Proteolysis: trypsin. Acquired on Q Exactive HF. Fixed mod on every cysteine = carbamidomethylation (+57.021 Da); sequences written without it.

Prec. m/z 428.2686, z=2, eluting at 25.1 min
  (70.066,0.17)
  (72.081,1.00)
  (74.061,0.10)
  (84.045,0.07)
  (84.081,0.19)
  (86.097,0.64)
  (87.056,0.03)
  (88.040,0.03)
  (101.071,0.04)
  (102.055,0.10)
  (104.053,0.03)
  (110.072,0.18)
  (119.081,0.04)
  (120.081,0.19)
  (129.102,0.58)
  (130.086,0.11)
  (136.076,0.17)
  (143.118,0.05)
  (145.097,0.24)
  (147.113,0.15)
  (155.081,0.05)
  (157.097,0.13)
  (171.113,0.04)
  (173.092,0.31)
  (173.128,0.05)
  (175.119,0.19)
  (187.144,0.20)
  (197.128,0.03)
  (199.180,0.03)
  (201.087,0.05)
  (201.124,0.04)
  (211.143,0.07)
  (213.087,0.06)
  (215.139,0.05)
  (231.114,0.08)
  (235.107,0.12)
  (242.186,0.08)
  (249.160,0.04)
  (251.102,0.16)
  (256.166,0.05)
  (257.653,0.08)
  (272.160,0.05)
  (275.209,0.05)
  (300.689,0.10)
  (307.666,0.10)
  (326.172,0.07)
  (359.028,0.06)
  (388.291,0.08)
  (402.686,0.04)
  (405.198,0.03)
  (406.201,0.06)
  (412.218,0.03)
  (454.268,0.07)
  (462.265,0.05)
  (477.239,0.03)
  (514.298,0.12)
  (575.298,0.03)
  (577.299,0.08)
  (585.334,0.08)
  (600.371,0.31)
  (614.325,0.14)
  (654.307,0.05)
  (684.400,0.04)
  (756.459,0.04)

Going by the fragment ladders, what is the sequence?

At charge 2+, a precursor m/z of 428.2686 gives a neutral mass of 854.523 Da.

The y ions, taken from the C-terminus, build up from water plus a proton (19.018):
y1 147.113: +128.095 = K
y2 275.209: +128.096 = K
y3 388.291: +113.082 = L/I
y5 600.371: +212.080 = a gap that fits D + P (order open)
y(n) 756.459: +156.088 = a gap that fits R, or G + V (order open)
Gap between the last y ion and the whole peptide (MH+): 99.07 = V

For the b series, read from the N-terminus and start from a proton (1.007):
b(n) 157.097: +156.090 = a gap that fits R, or G + V (order open)
b(n) 256.166: +99.069 = V

From b 157.097, y 756.459 and the neutral mass: 57.02 = G

These steps get as far as VGV<gap 212.080>LKK, leaving the gaps open. Mass does not tell L from I, so L stands for either.

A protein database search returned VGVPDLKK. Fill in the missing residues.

PD accounts for the 212.080 gap (calc. 212.080).
Peptide mass: 854.523 Da (calculated).

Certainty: almost certain
Fragment matches: 70.066 imm P | 72.081 imm V | 84.081 imm K-NH3 | 86.097 imm L/I | 88.040 imm D | 129.102 a2+ | 130.086 y1-NH3+ | 147.113 y1+ | 157.097 b2+ | 197.128 internal-VP | 213.087 internal-PD | 242.186 internal-LK | 256.166 b3+ | 275.209 y2+ | 300.689 y5++ | 326.172 internal-PDL | 388.291 y3+ | 454.268 internal-PDLK | 600.371 y5+ | 756.459 y7+
Another precursor seems to contribute: TAVAPIER, 2+, precursor 428.75. Ions: 173.092 b2+ | 175.119 y1+ | 272.160 b3+ | 514.298 y4+ | 585.334 y5+ | 684.400 y6+